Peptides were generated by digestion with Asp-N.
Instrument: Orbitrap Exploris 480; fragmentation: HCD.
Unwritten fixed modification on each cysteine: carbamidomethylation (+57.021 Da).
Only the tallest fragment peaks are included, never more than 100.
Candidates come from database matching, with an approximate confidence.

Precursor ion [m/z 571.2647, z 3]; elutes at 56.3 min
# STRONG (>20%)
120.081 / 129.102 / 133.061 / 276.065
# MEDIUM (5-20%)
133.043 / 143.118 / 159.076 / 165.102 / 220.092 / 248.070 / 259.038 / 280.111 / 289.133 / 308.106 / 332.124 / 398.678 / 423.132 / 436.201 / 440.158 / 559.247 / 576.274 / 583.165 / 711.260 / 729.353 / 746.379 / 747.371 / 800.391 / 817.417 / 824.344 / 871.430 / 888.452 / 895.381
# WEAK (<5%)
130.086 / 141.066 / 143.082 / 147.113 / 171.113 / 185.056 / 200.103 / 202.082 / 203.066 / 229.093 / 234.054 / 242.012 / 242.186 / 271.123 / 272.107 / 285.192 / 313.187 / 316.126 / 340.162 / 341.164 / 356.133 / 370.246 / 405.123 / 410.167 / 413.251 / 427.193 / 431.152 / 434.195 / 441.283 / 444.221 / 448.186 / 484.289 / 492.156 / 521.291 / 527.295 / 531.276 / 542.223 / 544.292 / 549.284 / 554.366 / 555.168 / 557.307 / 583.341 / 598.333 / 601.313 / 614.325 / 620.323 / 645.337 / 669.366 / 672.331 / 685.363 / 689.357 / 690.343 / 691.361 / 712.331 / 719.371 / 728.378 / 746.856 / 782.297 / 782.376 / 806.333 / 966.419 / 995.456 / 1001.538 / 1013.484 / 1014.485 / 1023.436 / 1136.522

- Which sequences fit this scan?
  DCFCKIAAGIKNNSN
Confidence: near certain, 99%
Competing matches: none found

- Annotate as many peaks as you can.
  133.061 is y_1; 220.092 is y_2; 576.274 is y_5; 689.357 is y_6; 746.379 is y_7; 817.417 is y_8; 888.452 is y_9; 1001.538 is y_10; 645.337 is y_12²⁺; 276.065 is b_2; 423.132 is b_3; 583.165 is b_4; 711.260 is b_5; 356.133 is b_5²⁺; 824.344 is b_6; 895.381 is b_7; 966.419 is b_8; 1023.436 is b_9; 1136.522 is b_10; 746.856 is b_13²⁺; 202.082 is y_2-H2O; 203.066 is y_2-NH3; 316.126 is y_3-H2O; 431.152 is y_4-NH3; 559.247 is y_5-NH3; 672.331 is y_6-NH3; 729.353 is y_7-NH3; 800.391 is y_8-NH3; 871.430 is y_9-NH3; 405.123 is b_3-H2O; 806.333 is b_6-H2O; 248.070 is a_2; 555.168 is a_4; 143.082 is int. AA; 143.118 is int. GI-CO; 171.113 is int. GI; 200.103 is int. AAG; 229.093 is int. NN; 242.186 is int. KI; 280.111 is int. CF-CO; 289.133 is int. CK; 308.106 is int. CF; 313.187 is int. IAAG; 370.246 is int. AGIK; 413.251 is int. GIKN; 436.201 is int. FCK; 444.221 is int. KNNS; 549.284 is int. FCKI; 120.081 is immonium F; 133.043 is immonium C(cam)